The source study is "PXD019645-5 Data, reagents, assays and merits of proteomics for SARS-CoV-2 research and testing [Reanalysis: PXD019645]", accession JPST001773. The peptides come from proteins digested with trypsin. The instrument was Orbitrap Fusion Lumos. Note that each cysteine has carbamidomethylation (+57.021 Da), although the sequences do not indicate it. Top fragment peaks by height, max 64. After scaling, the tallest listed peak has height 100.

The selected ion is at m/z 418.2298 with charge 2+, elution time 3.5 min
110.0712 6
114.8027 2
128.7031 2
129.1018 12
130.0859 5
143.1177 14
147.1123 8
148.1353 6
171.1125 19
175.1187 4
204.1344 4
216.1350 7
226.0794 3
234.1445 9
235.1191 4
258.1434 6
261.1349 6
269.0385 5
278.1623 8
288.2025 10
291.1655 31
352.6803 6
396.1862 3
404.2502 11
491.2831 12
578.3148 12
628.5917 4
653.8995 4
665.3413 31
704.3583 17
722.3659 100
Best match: LGSSSLGSK - 99%
Mods: none
Elemental formula: C34H62N10O14
Calculated monoisotopic mass: 834.4447 Da
Error: +0.4 ppm
Share of listed intensity explained: 81%
Backbone bonds with an ion: 8 of 8
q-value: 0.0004
Interpreted peaks:
y1-H2O+ 129.1018
y1-NH3+ 130.0859
a2+ 143.1177
y1+ 147.1123
b2+ 171.1125
y2-H2O+ 216.1350
y2+ 234.1445
b3+ 258.1434
y3+ 291.1655
y8-H2O++ 352.6803
y4+ 404.2502
y5+ 491.2831
y6+ 578.3148
y7+ 665.3413
y8-H2O+ 704.3583
y8+ 722.3659